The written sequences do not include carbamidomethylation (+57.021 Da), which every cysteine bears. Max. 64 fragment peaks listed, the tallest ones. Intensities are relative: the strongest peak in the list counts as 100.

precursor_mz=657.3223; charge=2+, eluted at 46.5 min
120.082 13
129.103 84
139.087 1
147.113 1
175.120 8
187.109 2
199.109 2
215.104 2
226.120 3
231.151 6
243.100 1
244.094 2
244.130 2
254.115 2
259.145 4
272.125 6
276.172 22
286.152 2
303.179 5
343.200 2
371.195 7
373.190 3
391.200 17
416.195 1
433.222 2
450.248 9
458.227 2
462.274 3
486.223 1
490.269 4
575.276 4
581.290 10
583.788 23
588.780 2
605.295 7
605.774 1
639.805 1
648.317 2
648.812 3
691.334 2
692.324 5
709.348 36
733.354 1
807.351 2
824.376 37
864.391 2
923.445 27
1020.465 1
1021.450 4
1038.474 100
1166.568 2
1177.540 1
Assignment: FKDVDQMFQR (confidence 99%)
Molecular formula: C58H88N16O17S
Calculated monoisotopic mass: 1312.6234 Da
Matched intensity: 75%
Backbone bonds with an ion: 9 of 9
Protein: Guanylate-binding protein 2 (GBP2, P32456)
Assignments: 1038.474: y(8), 824.376: y(6), 709.348: y(5), 923.445: y(7), 583.788: y(9)++, 276.172: b(2), 391.200: b(3), 120.082: immonium F, 581.290: y(4), 450.248: y(3), 175.120: y(1), 605.295: b(5), 692.324: y(5)-NH3, 303.179: y(2), 259.145: b(2)-NH3, 490.269: b(4), 1021.450: y(8)-NH3, 575.276: y(9)-NH3++, 373.190: b(3)-H2O, 648.812: p-NH3++, 462.274: a(4), 1166.568: y(9), 187.109: int DV-CO, 286.152: y(2)-NH3, 244.130: int KD, 343.200: int KDV, 648.317: p-H2O++, 433.222: y(3)-NH3, 864.391: b(7), 458.227: int KDVD, 807.351: y(6)-NH3, 215.104: int DV, 244.094: int DQ, 1020.465: y(8)-H2O, 733.354: b(6)

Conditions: The sample was obtained from Homo sapiens. The technique used to fragment the peptides was HCD.